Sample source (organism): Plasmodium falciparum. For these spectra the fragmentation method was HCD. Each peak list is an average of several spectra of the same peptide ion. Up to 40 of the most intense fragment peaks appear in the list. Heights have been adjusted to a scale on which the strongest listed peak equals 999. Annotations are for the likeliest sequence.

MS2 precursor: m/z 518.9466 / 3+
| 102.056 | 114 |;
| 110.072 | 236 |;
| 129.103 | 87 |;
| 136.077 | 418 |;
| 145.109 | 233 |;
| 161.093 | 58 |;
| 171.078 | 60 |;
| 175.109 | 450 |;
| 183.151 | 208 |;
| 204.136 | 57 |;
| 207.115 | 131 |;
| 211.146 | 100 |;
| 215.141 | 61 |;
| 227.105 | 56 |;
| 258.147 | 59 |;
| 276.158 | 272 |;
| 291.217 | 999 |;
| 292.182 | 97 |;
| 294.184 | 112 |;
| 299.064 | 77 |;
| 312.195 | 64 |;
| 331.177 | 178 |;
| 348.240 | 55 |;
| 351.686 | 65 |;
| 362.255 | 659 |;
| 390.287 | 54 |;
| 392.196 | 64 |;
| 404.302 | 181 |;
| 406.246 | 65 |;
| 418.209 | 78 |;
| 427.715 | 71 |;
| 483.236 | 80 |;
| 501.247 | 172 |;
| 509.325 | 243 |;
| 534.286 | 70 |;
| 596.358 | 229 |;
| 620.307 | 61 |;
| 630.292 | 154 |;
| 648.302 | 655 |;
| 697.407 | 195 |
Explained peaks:
- 291.217: y1 +K(itraq4)
- 362.255: y2 +A
- 509.325: y3 +F
- 596.358: y4 +S
- 697.407: y5 +T
- 331.177: b2 +(itraq4)-AD
- 418.209: b3 +S
- 648.302: b5 +TE
- 501.247: b4-H2O
- 630.292: b5-H2O
- 620.307: a5
- 183.151: int PL-CO
- 211.146: int PL
- 215.141: int LT
- 227.105: int EP
- 294.184: int PLT-H2O
- 312.195: int PLT
- 102.056: immonium E
- 145.109: cleaved tag
Plausible peptides:
- (itraq4)-ADSTEPLTSFAK(itraq4) | very strong
PTMs: an iTRAQ 4-plex tag on the N-terminus and an iTRAQ 4-plex tag on K12; Chemical formula: C63[13C]6H111N15[15N]2O23; Bond coverage: 8 of 11